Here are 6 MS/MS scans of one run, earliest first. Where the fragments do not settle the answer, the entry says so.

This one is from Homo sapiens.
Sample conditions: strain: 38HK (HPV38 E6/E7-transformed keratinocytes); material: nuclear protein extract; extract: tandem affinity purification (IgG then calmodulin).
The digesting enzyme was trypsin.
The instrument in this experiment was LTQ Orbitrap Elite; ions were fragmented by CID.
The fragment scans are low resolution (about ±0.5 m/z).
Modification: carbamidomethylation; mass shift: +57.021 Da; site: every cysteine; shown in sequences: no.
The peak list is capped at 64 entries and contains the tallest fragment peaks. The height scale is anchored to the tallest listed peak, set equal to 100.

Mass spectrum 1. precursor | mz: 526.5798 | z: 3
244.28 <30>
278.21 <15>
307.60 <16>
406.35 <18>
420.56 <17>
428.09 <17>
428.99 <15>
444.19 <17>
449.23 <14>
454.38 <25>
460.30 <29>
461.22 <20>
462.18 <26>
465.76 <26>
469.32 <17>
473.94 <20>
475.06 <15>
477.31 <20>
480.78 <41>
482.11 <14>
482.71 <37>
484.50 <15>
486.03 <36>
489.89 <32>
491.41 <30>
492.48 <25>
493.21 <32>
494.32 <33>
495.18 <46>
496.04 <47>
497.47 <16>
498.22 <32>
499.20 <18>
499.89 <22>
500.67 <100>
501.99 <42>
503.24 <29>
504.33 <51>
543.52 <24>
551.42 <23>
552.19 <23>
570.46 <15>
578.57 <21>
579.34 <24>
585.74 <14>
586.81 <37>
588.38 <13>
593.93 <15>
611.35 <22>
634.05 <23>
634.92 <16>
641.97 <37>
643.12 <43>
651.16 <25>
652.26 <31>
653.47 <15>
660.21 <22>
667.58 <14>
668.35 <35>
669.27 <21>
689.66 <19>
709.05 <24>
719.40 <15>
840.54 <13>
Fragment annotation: -
Proposed sequence: no reliable match

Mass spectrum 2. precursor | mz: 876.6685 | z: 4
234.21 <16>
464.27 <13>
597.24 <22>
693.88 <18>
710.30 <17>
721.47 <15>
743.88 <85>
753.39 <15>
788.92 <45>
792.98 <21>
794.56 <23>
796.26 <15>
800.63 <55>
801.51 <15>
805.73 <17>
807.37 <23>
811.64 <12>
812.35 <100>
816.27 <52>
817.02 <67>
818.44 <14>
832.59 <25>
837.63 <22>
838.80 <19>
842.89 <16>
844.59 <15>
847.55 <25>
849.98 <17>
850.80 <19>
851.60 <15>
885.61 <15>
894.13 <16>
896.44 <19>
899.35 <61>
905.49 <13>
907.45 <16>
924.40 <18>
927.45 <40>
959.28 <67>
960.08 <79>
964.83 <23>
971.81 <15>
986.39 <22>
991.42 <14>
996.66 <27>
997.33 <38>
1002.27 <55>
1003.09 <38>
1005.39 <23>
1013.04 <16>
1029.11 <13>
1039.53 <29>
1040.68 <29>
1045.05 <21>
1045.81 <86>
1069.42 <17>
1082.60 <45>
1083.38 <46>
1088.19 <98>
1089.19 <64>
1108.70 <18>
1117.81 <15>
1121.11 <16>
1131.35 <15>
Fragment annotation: 234.21 = y_2 | 597.24 = y_5 | 710.30 = y_6 | 927.45 = y_8 | 464.27 = y_8^2 | 788.92 = y_14^2 | 1002.27 = y_26^3 | 1088.19 = y_28^3 | 850.80 = b_14^2 | 964.83 = b_16^2
Proposed sequence: LEQEEYQGEGITWHNIGYTDNVGCIHLISK (fairly high)
Mods: only the fixed ones

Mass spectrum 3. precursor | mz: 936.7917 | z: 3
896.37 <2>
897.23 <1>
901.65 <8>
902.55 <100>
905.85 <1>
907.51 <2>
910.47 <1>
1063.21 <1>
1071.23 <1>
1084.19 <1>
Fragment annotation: 902.55 = b_17^2
Proposed sequence: [Gln->pyro-Glu]-QLRSSKFSVESAALVAFSTSSYSCGR (low)

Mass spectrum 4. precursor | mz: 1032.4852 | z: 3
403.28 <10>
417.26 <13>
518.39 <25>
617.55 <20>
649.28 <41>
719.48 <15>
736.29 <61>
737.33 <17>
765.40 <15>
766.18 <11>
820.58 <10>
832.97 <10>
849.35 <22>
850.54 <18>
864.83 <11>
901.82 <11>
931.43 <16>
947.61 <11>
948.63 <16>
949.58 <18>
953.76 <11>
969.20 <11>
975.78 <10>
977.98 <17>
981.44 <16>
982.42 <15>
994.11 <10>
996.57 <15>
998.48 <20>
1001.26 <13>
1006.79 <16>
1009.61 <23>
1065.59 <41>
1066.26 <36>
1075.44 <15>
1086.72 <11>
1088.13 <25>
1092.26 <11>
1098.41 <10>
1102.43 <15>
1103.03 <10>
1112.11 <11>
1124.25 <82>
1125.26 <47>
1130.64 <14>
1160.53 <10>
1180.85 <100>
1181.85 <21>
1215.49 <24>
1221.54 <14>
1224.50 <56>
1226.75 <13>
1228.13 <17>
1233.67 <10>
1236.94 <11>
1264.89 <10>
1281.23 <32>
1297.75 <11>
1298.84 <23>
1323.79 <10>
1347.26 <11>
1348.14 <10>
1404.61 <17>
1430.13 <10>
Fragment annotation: 403.28 = y_3 | 518.39 = y_4 | 649.28 = y_5 | 736.29 = y_6 | 849.35 = y_7 | 1075.44 = y_9 | 901.82 = y_16^2 | 1086.72 = y_19^2 | 1124.25 = b_20^2 | 1180.85 = b_21^2 | 1224.50 = b_22^2 | 1347.26 = b_24^2 | 1404.61 = b_25^2 | 737.33 = y_6+i
Proposed sequence: CLYEGETAQIQSHISDTSIILSMDNNR (fairly high)
Mods: only the fixed ones

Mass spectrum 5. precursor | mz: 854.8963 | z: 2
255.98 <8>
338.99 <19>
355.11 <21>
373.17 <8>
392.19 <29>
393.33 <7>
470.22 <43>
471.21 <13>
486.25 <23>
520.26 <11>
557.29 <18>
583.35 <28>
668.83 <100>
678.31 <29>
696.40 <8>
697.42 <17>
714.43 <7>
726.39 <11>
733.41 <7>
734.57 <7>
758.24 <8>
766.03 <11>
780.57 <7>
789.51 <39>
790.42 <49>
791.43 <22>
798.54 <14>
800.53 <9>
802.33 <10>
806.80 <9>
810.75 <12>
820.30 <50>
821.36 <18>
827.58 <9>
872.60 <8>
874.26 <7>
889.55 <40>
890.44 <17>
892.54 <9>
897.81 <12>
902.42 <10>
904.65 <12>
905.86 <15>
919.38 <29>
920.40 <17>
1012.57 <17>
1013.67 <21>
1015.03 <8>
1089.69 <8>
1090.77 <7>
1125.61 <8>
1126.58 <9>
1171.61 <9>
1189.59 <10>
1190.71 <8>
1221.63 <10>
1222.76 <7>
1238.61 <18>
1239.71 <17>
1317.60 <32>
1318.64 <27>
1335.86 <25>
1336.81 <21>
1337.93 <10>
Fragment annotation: 392.19 = y_3 | 520.26 = y_4 | 733.41 = y_7 | 790.42 = y_8 | 889.55 = y_9 | 1089.69 = y_11 | 820.30 = b_8 | 919.38 = b_9 | 1189.59 = b_13 | 1317.60 = b_14 | 802.33 = b_8-H2O | 393.33 = y_3+i | 791.43 = y_8+i | 821.36 = b_8+i | 890.44 = y_9+i | 920.40 = b_9+i | 1090.77 = y_11+i | 1190.71 = b_13+i | 1318.64 = b_14+i
Proposed sequence: DASEGCTVVGGGVQPYL (fairly high)
Mods: only the fixed ones

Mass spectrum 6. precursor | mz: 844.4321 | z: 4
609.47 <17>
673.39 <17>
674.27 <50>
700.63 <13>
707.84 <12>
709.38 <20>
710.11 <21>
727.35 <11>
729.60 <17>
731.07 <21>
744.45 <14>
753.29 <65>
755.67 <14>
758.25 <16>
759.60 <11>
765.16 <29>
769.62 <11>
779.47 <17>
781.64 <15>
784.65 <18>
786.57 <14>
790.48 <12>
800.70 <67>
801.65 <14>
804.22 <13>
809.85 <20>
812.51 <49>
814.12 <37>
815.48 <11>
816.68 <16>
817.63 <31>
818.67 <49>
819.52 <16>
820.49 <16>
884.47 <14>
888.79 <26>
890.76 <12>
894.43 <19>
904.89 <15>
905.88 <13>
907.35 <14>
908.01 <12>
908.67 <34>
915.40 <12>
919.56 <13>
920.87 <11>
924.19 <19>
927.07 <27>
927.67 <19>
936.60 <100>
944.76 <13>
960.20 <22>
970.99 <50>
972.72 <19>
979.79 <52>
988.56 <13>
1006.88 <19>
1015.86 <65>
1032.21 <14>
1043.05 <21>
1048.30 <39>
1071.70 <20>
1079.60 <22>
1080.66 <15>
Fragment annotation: 800.70 = y_15^2 | 979.79 = y_19^2 | 1079.60 = y_21^2 | 609.47 = b_11^2 | 924.19 = b_18^2
Proposed sequence: EDSQSCRVAALEASGTLAALYPVAFSSHLVPK (fairly high)
Mods: only the fixed ones